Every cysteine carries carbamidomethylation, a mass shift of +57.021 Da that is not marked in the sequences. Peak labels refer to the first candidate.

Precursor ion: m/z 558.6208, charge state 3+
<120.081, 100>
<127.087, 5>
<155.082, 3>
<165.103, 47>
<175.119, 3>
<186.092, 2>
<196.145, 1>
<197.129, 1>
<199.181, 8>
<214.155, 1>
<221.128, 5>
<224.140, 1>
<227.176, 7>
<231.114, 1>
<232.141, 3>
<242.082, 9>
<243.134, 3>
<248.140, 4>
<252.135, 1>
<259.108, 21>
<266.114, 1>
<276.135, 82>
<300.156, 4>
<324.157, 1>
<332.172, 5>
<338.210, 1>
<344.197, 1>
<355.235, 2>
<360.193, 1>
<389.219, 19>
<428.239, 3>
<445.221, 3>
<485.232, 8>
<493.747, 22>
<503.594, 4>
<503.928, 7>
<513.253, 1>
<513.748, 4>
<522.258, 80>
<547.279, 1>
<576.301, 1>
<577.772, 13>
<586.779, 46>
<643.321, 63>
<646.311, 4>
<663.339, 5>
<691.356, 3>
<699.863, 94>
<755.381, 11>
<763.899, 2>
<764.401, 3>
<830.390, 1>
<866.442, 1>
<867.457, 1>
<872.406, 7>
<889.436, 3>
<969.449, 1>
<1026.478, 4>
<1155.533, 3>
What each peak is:
175.119	y1 +R
232.141	y2 +G
576.301	y5 +MGR
663.339	y6 +S
332.172	y6++
889.436	y8 +PE
445.221	y8++
493.747	y9++ +P
522.258	y10++ +G
586.779	y11++ +E
643.321	y12++ +L
699.863	y13++ +L
763.899	y14++ +Q
276.135	b2 +FQ
389.219	b3 +L
428.239	y4-NH3
646.311	y6-NH3
872.406	y8-NH3
485.232	y9-NH3++
1026.478	y10-NH3
513.253	y10-H2O++
513.748	y10-NH3++
1155.533	y11-NH3
577.772	y11-H2O++
691.356	y13-NH3++
755.381	y14-NH3++
259.108	b2-NH3
248.140	a2
127.087	int. GP-CO
155.082	int. GP
199.181	int. LL-CO
227.176	int. LL
243.134	int. LE
252.135	int. GPP
300.156	int. LEG
324.157	int. PPE
355.235	int. QLL
120.081	immonium F
764.401	y14++ isotope
Candidate sequences:
* FQLLEGPPESMGRGR (prob. 99%)
PTMs: none
Elemental formula: C72H116N22O22S
Calculated mass: 1672.8355 Da
Precursor mass error: +3.0 ppm
Share of listed intensity explained: 88%
Bonds covered: 11 of 14
From protein: Rab GDP dissociation inhibitor alpha (GDI1, P31150)
Protein positions: 56-70
Taxon: Homo sapiens
Precursor neutral mass: 1672.841 Da

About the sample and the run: Taxonomy: Homo sapiens. Protein cleavage by trypsin. Fragment ions were generated by HCD.